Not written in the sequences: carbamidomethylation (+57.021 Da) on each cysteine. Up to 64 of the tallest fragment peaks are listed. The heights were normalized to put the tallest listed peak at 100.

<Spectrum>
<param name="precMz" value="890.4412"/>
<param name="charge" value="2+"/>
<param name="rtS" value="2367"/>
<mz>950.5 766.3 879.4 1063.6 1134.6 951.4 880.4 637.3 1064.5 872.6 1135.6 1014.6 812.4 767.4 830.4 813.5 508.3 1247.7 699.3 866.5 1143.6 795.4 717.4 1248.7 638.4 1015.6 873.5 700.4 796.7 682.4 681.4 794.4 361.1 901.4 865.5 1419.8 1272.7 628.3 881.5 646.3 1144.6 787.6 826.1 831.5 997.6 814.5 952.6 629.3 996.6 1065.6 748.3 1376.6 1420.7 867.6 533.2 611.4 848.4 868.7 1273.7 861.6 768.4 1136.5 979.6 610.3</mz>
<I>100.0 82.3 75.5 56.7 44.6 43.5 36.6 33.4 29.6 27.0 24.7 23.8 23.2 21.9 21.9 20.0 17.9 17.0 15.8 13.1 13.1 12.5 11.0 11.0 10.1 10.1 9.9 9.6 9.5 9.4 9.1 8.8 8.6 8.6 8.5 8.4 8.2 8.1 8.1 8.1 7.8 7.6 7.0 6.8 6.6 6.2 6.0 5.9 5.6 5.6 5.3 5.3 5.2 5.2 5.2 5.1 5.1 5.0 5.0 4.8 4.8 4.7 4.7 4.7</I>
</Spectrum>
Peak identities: y3 361.1, y4 508.3, b5 533.2, b6-H2O 628.3, y5 637.3, y5 M+1 638.4, b6 646.3, b7-H2O 699.3, b7 717.4, y6-H2O 748.3, y6 766.3, y6 M+1 767.4, y14^2 796.7, b8-H2O 812.4, b8 830.4, b8 M+1 831.5, y7-H2O 861.6, y7 879.4, y7 M+1 880.4, b9 901.4, y8 950.5, y8 M+1 951.4, b10-H2O 996.6, b10-NH3 997.6, b10 1014.6, b10 M+1 1015.6, y9 1063.6, y9 M+1 1064.5, y10 1134.6, y10 M+1 1135.6, b11 1143.6, b11 M+1 1144.6, y11 1247.7, y11 M+1 1248.7, b12 1272.7, b12 M+1 1273.7, y12 1376.6, b13 1419.8, b13 M+1 1420.7
Call: TSTNELALAIEEFGER (firm, 99%)
PTMs: none
Calculated monoisotopic mass: 1778.8687 Da
Explained intensity: 80%
Bonds covered: 11 of 15
Source protein: UPF0603 protein Rv2345 (Rv2345, P9WFJ5)
Protein positions: 233-248
Observed mass: 1778.868 Da

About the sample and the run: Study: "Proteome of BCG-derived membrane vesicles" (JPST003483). Organism of origin: Mycobacterium tuberculosis variant bovis BCG. Experimental condition: strain: BCG; material: membrane vesicles; extract: SDS-PAGE in-gel tryptic digest. For digestion, trypsin was used. MS used: LTQ Orbitrap Velos Pro. Low-resolution MS/MS; allow 0.5 m/z on fragment masses.